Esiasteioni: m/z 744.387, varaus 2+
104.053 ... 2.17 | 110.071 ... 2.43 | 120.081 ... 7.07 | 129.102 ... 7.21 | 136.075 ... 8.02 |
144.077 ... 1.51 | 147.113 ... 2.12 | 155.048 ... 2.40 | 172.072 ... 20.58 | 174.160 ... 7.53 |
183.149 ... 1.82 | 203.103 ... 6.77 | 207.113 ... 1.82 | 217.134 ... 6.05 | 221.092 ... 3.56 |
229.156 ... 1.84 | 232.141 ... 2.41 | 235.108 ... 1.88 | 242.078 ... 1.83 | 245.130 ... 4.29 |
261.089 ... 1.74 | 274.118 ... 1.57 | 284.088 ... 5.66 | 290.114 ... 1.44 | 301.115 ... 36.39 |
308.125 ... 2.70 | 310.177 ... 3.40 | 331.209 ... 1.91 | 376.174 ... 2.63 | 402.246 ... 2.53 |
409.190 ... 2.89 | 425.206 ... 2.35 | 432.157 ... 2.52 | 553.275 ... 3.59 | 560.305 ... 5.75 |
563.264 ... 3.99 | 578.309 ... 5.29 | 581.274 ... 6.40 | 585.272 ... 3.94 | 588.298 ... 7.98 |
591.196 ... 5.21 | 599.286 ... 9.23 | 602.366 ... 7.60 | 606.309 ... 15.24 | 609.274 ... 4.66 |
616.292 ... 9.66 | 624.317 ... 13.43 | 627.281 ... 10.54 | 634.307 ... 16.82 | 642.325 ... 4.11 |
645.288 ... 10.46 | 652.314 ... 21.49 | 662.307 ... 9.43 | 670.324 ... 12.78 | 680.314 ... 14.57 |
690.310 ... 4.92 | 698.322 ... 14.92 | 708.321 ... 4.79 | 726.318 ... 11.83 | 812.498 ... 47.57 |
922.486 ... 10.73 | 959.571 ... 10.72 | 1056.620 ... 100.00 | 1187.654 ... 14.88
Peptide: NGEMPFPISLAVGR [99%]
Modified residues: none
Chemical formula: C66H106N18O19S
Monoisotopic mass: 1486.7602 Da
Explained intensity: 48%
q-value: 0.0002
Neutral mass: 1486.759 Da
Residues the ladder does not order: N1-G2, P7-I8, S9-L10, G13-R14
Ions assigned:
- 104.053: M immonium
- 120.081: F immonium
- 144.077: a2
- 155.048: b2-NH3
- 172.072: b2
- 217.134: int(PF-CO)
- 232.141: y2
- 245.130: int(PF)
- 261.089: int(EM)
- 284.088: b3-NH3
- 301.115: b3
- 331.209: y3
- 402.246: y4
- 432.157: b4
- 602.366: y6
- 812.498: y8
- 959.571: y9
- 1056.620: y10
- 1187.654: y11

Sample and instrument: The enzyme used for digestion was trypsin.